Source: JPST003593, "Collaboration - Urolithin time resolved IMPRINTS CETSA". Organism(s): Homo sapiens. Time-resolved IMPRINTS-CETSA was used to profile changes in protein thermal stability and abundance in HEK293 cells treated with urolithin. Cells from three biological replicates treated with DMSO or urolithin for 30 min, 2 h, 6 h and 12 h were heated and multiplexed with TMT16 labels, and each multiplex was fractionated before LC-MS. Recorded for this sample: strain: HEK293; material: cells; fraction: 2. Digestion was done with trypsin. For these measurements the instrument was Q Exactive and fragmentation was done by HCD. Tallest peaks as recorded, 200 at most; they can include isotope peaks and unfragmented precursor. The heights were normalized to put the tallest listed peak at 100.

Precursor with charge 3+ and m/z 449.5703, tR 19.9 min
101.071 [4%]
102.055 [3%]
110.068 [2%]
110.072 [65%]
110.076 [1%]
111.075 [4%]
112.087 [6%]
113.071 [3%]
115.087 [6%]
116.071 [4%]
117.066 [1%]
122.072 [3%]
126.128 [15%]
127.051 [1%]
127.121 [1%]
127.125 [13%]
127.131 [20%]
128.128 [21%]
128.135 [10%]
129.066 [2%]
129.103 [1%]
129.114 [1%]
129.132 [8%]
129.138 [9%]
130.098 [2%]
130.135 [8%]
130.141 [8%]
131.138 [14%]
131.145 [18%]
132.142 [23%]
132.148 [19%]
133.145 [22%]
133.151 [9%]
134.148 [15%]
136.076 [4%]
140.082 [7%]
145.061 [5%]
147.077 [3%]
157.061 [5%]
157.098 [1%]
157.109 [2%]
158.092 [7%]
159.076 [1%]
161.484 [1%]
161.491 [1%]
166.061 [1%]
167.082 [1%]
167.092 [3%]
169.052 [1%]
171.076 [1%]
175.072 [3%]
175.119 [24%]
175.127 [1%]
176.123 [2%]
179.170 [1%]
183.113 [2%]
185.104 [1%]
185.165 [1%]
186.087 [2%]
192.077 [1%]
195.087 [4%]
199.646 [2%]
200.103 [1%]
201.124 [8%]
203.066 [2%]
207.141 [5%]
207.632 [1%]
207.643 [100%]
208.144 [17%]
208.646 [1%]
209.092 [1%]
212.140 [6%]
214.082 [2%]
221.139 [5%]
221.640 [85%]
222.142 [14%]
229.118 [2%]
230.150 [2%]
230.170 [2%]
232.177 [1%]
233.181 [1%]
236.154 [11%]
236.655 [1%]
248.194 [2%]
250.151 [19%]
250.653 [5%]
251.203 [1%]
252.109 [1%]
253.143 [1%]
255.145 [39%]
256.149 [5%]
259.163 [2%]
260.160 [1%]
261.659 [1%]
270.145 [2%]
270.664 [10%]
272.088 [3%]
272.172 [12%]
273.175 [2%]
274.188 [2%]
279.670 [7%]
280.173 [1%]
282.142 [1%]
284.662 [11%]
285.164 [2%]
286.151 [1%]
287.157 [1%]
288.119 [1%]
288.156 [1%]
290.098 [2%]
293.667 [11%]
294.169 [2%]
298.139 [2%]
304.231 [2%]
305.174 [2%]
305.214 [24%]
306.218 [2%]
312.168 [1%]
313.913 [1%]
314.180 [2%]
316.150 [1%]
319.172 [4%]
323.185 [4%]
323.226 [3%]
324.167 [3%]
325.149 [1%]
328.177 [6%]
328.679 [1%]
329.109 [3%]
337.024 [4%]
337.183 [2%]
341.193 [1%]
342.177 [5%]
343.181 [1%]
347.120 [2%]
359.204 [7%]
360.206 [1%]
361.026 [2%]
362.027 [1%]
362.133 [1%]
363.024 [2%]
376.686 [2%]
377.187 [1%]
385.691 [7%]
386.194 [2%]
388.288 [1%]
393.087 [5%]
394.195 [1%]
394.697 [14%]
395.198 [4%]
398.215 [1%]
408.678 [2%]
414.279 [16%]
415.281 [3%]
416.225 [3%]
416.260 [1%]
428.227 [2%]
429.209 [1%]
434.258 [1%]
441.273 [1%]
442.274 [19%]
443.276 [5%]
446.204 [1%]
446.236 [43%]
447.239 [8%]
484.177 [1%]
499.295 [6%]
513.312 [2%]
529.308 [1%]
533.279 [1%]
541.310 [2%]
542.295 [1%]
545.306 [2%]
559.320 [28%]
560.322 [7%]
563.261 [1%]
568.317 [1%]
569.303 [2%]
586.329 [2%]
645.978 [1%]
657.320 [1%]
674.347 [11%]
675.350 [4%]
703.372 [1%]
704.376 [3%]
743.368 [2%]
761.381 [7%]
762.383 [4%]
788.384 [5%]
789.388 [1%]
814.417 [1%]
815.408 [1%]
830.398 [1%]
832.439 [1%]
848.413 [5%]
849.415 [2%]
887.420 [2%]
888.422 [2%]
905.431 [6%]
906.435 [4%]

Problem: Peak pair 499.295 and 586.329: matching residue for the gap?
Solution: The residue mass of serine (S) is 87.032, which matches the gap of 87.034.

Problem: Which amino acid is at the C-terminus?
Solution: Arginine [R].

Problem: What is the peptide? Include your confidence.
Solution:
#1 [TMTpro]-HGSSDISSPR [very high]

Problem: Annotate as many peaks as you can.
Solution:
| m/z | ion |
|---|---|
| 175.12 | y1 |
| 272.17 | y2 |
| 359.20 | y3 |
| 446.24 | y4 |
| 559.32 | y5 |
| 674.35 | y6 |
| 761.38 | y7 |
| 848.41 | y8 |
| 905.43 | y9 |
| 442.27 | b1 |
| 221.64 | b1++ |
| 499.30 | b2 |
| 250.15 | b2++ |
| 586.33 | b3 |
| 293.67 | b3++ |
| 337.18 | b4++ |
| 788.38 | b5 |
| 394.70 | b5++ |
| 157.11 | y1-H2O |
| 158.09 | y1-NH3 |
| 255.15 | y2-NH3 |
| 341.19 | y3-H2O |
| 342.18 | y3-NH3 |
| 428.23 | y4-H2O |
| 429.21 | y4-NH3 |
| 541.31 | y5-H2O |
| 542.30 | y5-NH3 |
| 657.32 | y6-NH3 |
| 743.37 | y7-H2O |
| 830.40 | y8-H2O |
| 887.42 | y9-H2O |
| 568.32 | b3-H2O |
| 284.66 | b3-H2O++ |
| 328.18 | b4-H2O++ |
| 385.69 | b5-H2O++ |
| 414.28 | a1 |
| 117.07 | GS-CO internal |
| 127.05 | GS-H2O internal |
| 145.06 | GS internal |
| 147.08 | SS-CO internal |
| 157.06 | SS-H2O internal |
| 175.07 | SS internal |
| 183.11 | IS-H2O internal |
| 201.12 | IS internal |
| 203.07 | SD internal |
| 229.12 | DI internal |
| 270.15 | ISS-H2O internal |
| 272.09 | SSD-H2O internal |
| 288.16 | ISS internal |
| 290.10 | SSD internal |
| 298.14 | SDI-H2O internal |
| 316.15 | SDI internal |
| 347.12 | GSSD internal |
| 110.07 | immonium H |
| 112.09 | immonium R-NH3 |
| 129.11 | immonium R |
| 305.21 | intact tag |
| 126.13 | reporter |
| 127.12 | reporter |
| 127.13 | reporter |
| 127.13 | reporter |
| 128.13 | reporter |
| 128.14 | reporter |
| 129.13 | reporter |
| 129.14 | reporter |
| 130.14 | reporter |
| 130.14 | reporter |
| 131.14 | reporter |
| 131.15 | reporter |
| 132.14 | reporter |
| 132.15 | reporter |
| 133.15 | reporter |
| 133.15 | reporter |
| 134.15 | reporter |
| 111.08 | immonium H M+1 |
| 176.12 | y1 M+1 |
| 222.14 | b1++ M+1 |
| 250.65 | b2++ M+1 |
| 256.15 | y2-NH3 M+1 |
| 273.18 | y2 M+1 |
| 285.16 | b3-H2O++ M+1 |
| 294.17 | b3++ M+1 |
| 306.22 | intact tag M+1 |
| 328.68 | b4-H2O++ M+1 |
| 343.18 | y3-NH3 M+1 |
| 360.21 | y3 M+1 |
| 386.19 | b5-H2O++ M+1 |
| 395.20 | b5++ M+1 |
| 415.28 | a1 M+1 |
| 443.28 | b1 M+1 |
| 447.24 | y4 M+1 |
| 560.32 | y5 M+1 |
| 675.35 | y6 M+1 |
| 762.38 | y7 M+1 |
| 789.39 | b5 M+1 |
| 849.42 | y8 M+1 |
| 888.42 | y9-H2O M+1 |
| 906.44 | y9 M+1 |